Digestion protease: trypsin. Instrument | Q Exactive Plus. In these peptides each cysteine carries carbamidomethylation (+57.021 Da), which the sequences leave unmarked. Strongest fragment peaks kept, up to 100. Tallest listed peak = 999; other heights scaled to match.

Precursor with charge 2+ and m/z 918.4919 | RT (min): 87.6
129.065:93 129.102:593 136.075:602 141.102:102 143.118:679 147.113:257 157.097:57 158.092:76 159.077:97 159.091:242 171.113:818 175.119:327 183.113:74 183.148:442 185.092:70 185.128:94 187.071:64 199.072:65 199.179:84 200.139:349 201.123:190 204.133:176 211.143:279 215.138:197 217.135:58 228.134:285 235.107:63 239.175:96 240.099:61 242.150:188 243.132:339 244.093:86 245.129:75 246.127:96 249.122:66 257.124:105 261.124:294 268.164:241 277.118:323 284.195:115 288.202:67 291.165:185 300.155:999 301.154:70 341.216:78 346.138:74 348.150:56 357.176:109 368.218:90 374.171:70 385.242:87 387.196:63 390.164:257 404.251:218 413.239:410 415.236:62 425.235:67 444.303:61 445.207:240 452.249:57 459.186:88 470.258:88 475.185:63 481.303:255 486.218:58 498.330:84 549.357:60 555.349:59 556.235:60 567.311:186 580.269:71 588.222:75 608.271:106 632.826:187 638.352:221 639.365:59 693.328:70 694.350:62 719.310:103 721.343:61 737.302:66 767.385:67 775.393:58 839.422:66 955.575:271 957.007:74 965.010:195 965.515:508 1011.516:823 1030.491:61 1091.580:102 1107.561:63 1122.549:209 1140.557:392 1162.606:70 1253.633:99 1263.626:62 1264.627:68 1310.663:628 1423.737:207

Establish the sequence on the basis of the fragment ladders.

A neutral mass of 1834.969 Da follows from the precursor at m/z 918.4919 with charge 2+.

Stepping through the y ions from the C-terminus, beginning from water plus a proton (19.018):
y1 147.113: +128.095 = K
y2 204.133: +57.020 = G
y3 291.165: +87.032 = S
y4 404.251: +113.086 = L/I
y5 567.311: +163.060 = Y
y6 638.352: +71.041 = A
y7 767.385: +129.033 = E
y9 1011.516: +244.131 = a gap that fits F + P, or L/I + M (order open)
y10 1140.557: +129.041 = E
y11 1253.633: +113.076 = L/I
y12 1310.663: +57.030 = G
y13 1423.737: +113.074 = L/I
The gap from the last y ion to the whole peptide (MH+) is 412.24, which corresponds to a gap that this step does not resolve

b ladder, starting at 1.007 for a proton, read from the N-terminus:
b2 171.113: +170.106 = a gap that fits A + V, or G + L/I (order open)
b3 300.155: +129.042 = E
b4 413.239: +113.084 = L/I

What the steps support is (170.106 Da)ELLGLE(244.131 Da)EAYLSGK; they leave the rest open. Leu and Ile weigh the same, so both are written L.

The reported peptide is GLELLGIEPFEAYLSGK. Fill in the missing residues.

GL accounts for the 170.106 gap (calc. 170.106).
PF accounts for the 244.131 gap (calc. 244.121).
The peptide's calculated mass is 1834.972 Da.

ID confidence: high
What each peak is: 300.155 -> b3 | 1011.516 -> y9 | 171.113 -> b2 | 143.118 -> a2 | 1310.663 -> y12 | 136.075 -> imm Y | 129.102 -> y1-H2O | 413.239 -> b4 | 1140.557 -> y10 | 147.113 -> y1 | 445.207 -> int. PFEA | 638.352 -> y6 | 404.251 -> y4 | 1122.549 -> y10-H2O | 1423.737 -> y13 | 567.311 -> y5 | 291.165 -> y3 | 204.133 -> y2 | 284.195 -> int. LLG | 608.271 -> int. PFEAY | 1253.633 -> y11 | 385.242 -> a4 | 374.171 -> int. EPF | 767.385 -> y7